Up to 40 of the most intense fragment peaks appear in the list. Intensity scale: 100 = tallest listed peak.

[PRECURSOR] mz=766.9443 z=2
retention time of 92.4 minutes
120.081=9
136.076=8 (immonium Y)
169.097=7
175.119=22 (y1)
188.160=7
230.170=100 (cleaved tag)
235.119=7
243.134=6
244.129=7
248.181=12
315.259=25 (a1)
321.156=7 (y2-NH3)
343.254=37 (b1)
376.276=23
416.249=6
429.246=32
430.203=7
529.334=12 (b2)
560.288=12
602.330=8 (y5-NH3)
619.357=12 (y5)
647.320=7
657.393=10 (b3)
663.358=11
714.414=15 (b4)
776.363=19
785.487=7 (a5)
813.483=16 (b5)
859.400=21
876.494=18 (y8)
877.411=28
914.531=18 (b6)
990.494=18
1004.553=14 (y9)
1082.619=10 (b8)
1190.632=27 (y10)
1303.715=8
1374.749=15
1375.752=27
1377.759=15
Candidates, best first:
  (tmt)-LWQGVTPALYR [0.99]
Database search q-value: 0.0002
Protein match: RH64870p (Ucp4A, Q9VX14)
Order not fixed by the main ion series: P7-A8, L9-Y10

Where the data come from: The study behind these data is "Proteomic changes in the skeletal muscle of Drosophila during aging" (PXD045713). Biological source: Drosophila melanogaster. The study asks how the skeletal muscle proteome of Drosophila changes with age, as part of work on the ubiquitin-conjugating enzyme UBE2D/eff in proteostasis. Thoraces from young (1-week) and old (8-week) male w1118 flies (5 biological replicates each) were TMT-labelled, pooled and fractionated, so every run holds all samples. Conditions of this sample: run type: fraction series; strain: w1118; material: thorax (skeletal muscle), male; mixed conditions: age 1 week and 8 weeks; fraction: 15. The digesting enzyme was trypsin. Instrument used: Orbitrap Fusion. Fragmentation used: HCD.